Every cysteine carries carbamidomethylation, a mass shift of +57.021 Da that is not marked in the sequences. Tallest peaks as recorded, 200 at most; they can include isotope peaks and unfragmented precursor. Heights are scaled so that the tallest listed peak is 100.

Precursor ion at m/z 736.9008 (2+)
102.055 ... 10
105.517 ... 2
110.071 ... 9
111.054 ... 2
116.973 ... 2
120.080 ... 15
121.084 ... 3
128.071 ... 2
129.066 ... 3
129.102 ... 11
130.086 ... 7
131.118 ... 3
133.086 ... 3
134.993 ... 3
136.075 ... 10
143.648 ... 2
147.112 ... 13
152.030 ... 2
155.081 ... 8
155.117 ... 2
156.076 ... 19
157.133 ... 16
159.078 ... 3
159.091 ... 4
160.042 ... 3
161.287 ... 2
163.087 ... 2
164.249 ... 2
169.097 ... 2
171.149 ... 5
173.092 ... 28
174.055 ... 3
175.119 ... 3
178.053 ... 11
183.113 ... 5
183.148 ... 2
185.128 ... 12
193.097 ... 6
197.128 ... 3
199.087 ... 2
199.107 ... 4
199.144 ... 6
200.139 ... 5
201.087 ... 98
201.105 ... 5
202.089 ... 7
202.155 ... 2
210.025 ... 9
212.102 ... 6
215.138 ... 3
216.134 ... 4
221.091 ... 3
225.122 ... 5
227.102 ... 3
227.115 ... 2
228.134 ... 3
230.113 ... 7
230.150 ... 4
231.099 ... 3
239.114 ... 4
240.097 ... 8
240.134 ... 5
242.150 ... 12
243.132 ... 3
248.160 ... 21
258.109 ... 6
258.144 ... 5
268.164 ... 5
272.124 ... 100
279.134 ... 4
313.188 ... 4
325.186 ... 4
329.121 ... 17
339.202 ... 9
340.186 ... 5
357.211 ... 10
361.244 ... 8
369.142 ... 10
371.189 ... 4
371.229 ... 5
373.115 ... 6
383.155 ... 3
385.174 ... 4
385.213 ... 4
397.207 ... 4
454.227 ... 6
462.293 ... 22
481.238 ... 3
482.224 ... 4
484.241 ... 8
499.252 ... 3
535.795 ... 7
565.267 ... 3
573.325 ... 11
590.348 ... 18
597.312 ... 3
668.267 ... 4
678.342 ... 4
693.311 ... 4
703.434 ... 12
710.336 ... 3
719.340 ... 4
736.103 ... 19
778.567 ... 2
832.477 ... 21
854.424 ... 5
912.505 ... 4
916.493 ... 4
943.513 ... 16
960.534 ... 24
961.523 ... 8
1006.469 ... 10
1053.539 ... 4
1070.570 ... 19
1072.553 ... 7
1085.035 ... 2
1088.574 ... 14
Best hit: AEALQQEIQTLTK (99%)
Calculated monoisotopic mass: 1471.7882 Da; Mass error: -0.8 ppm; Backbone bonds with an ion: 10 of 12; Organism: Mus musculus; Observed mass: 1471.787 Da
Marked peaks: 102.055 -> imm. E; 129.102 -> y1-H2O; 130.086 -> y1-NH3; 147.112 -> y1; 157.133 -> int. AL-CO; 173.092 -> a2; 185.128 -> int. AL; 197.128 -> int. TL-H2O; 201.087 -> b2; 202.089 -> b2 isotope; 212.102 -> int. QT-H2O; 215.138 -> int. TL; 225.122 -> int. EI-H2O; 230.113 -> int. QT; 230.150 -> y2-H2O; 240.097 -> int. QE-H2O; 242.150 -> int. LQ; 243.132 -> int. EI; 248.160 -> y2; 258.109 -> int. QE; 272.124 -> b3; 313.188 -> int. ALQ; 361.244 -> y3; 371.189 -> int. QEI; 462.293 -> y4; 499.252 -> int. LQQE; 535.795 -> y9-H2O^2; 573.325 -> y5-NH3; 590.348 -> y5; 703.434 -> y6; 832.477 -> y7; 943.513 -> y8-NH3; 960.534 -> y8

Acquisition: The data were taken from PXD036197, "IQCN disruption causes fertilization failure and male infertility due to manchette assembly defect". Source species: Mus musculus. Proteins were cut into peptides with trypsin. Instrument for these spectra: Q Exactive HF. The peak lists were processed by MaxQuant, which moves fragments of known charge to their 1+ m/z.